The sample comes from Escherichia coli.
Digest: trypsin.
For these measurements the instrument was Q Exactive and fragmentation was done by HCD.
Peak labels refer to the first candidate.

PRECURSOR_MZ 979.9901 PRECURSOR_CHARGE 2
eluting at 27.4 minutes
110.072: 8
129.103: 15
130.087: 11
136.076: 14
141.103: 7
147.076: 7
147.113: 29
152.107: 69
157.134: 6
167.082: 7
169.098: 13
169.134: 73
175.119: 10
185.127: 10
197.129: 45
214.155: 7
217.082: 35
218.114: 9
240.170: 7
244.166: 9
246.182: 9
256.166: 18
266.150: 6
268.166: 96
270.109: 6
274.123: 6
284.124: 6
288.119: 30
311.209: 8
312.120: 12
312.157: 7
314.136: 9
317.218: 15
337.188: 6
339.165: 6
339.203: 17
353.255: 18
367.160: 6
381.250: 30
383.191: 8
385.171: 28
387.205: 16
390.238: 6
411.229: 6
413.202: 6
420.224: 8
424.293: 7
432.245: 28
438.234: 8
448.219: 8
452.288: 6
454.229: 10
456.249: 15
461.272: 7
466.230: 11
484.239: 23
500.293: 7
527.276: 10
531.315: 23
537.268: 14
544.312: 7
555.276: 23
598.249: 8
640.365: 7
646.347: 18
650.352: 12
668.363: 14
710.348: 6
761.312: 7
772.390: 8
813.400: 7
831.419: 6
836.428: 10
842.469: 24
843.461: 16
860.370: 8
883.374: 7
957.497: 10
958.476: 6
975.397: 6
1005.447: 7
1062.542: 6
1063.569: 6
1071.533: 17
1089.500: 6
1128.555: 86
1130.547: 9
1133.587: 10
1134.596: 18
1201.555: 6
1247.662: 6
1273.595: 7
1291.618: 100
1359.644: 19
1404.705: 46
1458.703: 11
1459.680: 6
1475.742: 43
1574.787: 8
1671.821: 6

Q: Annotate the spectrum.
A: 147.113: y1 | 246.182: y2 | 317.218: y3 | 432.245: y4 | 531.315: y5 | 646.347: y6 | 842.469: y7 | 957.497: y8 | 1071.533: y9 | 1128.555: y10 | 1291.618: y11 | 1404.705: y12 | 1475.742: y13 | 1574.787: y14 | 836.428: y15^2 | 217.082: b2 | 288.119: b3 | 385.171: b4 | 484.239: b5 | 555.276: b6 | 668.363: b7 | 831.419: b8 | 129.103: y1-H2O | 130.087: y1-NH3 | 1273.595: y11-H2O | 1458.703: y13-NH3 | 270.109: b3-H2O | 367.160: b4-H2O | 466.230: b5-H2O | 537.268: b6-H2O | 650.352: b7-H2O | 456.249: a5 | 640.365: a7 | 141.103: int. AP-CO | 157.134: int. AL-CO | 169.098: int. AP | 169.134: int. PV-CO | 185.127: int. AL | 197.129: int. PV | 268.166: int. APV | 284.124: int. DAP | 312.157: int. DK[+68.0262] | 339.203: int. APVA | 381.250: int. PVAL | 383.191: int. DAPV | 448.219: int. LYGN | 544.312: int. PVALY | 136.076: imm. Y

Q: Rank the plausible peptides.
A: TDAPVALYGNDK[+68.0262]DVDAVK, probability 99%

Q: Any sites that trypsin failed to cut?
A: No site was missed.